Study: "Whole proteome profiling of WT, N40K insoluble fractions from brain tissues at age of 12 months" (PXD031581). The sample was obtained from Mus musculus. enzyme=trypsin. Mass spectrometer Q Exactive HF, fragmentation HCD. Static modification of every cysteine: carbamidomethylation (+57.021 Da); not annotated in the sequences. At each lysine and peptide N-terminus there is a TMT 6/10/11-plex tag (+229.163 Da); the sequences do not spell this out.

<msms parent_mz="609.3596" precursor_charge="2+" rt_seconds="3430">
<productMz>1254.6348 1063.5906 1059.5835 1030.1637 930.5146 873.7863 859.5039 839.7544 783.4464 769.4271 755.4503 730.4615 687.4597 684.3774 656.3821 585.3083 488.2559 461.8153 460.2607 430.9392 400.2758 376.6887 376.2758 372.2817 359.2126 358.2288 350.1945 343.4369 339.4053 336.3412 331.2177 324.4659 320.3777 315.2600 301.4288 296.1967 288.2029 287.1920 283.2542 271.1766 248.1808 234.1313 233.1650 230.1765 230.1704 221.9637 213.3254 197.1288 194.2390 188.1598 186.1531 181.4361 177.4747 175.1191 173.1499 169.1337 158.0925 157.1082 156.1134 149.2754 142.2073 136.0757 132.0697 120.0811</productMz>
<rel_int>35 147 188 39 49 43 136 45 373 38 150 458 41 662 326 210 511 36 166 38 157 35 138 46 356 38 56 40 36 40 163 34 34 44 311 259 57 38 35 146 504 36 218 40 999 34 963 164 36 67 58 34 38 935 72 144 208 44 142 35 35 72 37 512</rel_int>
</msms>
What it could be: {"EEPVVFLR": "99%"}
PTMs: only the fixed ones
Calculated mass: 1216.7019 Da
Precursor mass error: +2.3 ppm
Share of listed intensity explained: 63%
Bonds covered: 7 of 7
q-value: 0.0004
Neutral mass: 1216.705 Da
Residues the ladder does not order: none
Peak identities:
y1 +R	175.1191
y2 +L	288.2029
y6	730.4615
y7 +E	859.5039
b1 +E	359.2126
b2 +E	488.2559
b3 +P	585.3083
b4 +V	684.3774
b5 +V	783.4464
b6 +F	930.5146
y1-H2O	157.1082
y1-NH3	158.0925
y2-NH3	271.1766
a1	331.2177
a2	460.2607
a4	656.3821
a5	755.4503
internal PV-CO	169.1337
internal PV	197.1288
internal PVV	296.1967
Imm-F	120.0811
intact tag	230.1704